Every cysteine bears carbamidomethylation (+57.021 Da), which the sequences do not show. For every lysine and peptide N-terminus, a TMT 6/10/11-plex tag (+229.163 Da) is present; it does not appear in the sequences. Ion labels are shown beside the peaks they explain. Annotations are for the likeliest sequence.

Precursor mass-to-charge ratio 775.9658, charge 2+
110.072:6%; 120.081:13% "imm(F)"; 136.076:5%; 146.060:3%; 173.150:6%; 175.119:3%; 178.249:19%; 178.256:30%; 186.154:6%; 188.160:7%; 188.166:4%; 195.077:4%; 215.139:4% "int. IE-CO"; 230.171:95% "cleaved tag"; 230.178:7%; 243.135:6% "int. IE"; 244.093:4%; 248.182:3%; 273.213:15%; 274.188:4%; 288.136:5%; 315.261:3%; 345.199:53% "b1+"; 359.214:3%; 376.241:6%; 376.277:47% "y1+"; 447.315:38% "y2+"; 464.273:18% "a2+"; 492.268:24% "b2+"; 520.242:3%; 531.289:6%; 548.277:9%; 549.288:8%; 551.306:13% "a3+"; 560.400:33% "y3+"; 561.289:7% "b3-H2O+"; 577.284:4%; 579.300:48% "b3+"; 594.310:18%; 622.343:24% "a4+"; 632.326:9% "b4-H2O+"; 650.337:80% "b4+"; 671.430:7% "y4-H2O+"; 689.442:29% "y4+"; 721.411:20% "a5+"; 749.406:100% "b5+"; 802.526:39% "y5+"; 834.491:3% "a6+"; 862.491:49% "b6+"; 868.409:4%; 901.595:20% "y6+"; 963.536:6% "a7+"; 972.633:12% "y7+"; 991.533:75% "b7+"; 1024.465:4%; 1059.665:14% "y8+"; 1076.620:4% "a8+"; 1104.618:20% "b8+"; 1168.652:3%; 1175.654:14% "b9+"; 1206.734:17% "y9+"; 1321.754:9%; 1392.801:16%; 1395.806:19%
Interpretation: DFSAVIELAK, 99%
Modified residues: only the fixed ones; Monoisotopic mass: 1549.9121 Da; Precursor error: +3.2 ppm; Matched intensity: 79%; Bonds covered: 9 of 9; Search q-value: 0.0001; Precursor neutral mass: 1549.917 Da; Order not shown by the fragments: none

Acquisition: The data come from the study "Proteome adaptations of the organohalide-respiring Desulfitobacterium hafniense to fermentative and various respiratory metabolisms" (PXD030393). Source species: Desulfitobacterium hafniense DCB-2. Sample conditions: strain: DCB-2; material: cells; extract: OFF-Gel peptide fraction; fraction: 01. The protease used was trypsin. Mass spectrometer Orbitrap Fusion Lumos, fragmentation HCD.